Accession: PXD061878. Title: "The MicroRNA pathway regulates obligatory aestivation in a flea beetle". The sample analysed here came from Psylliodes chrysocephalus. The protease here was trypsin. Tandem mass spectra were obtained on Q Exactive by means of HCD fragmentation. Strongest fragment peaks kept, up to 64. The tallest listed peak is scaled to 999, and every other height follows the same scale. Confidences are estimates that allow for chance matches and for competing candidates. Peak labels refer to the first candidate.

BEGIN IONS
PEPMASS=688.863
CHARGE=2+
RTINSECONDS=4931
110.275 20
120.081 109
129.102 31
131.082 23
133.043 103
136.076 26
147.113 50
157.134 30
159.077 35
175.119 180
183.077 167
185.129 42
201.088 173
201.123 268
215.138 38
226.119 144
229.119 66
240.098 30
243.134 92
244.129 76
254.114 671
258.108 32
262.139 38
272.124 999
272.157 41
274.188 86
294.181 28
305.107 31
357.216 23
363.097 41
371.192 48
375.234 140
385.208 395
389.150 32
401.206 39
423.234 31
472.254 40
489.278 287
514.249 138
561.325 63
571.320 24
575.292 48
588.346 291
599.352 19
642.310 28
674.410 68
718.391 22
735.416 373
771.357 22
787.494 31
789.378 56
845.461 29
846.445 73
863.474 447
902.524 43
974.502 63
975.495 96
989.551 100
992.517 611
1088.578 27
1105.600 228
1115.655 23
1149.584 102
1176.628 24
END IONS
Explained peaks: 175.119 y1+ | 274.188 y2+ | 375.234 y3+ | 489.278 y4+ | 588.346 y5+ | 735.416 y6+ | 863.474 y7+ | 992.517 y8+ | 1105.600 y9+ | 1176.628 y10+ | 201.088 b2+ | 272.124 b3+ | 385.208 b4+ | 514.249 b5+ | 642.310 b6+ | 789.378 b7+ | 472.254 y4-NH3+ | 571.320 y5-NH3+ | 718.391 y6-NH3+ | 845.461 y7-H2O+ | 846.445 y7-NH3+ | 423.234 y7-H2O++ | 974.502 y8-H2O+ | 975.495 y8-NH3+ | 1088.578 y9-NH3+ | 183.077 b2-H2O+ | 254.114 b3-H2O+ | 244.129 a3+ | 357.216 a4+ | 131.082 internal SA-CO | 157.134 internal AL-CO | 159.077 internal SA | 185.129 internal AL | 201.123 internal TV | 215.138 internal LE-CO | 240.098 internal EQ-H2O | 243.134 internal LE | 258.108 internal EQ | 371.192 internal LEQ | 401.206 internal SALE | 120.081 imm F
Potential peptides: {"[Acetyl]-ASALEQFVNTVR": "99%"}
Formula: C60H97N17O20
Monoisotopic mass: 1375.7096 Da
Intensity explained: 85%
Bond coverage: 10 of 11
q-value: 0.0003
Organism: Psylliodes chrysocephalus
Neutral mass: 1375.711 Da
Stretches of unproven order: A1-S2
Apparently also in the isolation window: DIC[Carbamidomethyl]SDILSVLDK [z=2] - 147.113 y1+ | 229.119 b2+ | 262.139 y2+ | 389.150 b3+ | 561.325 y5+ | 674.410 y6+ | 787.494 y7+ | 902.524 y8+ | 989.551 y9+ | 1149.584 y10+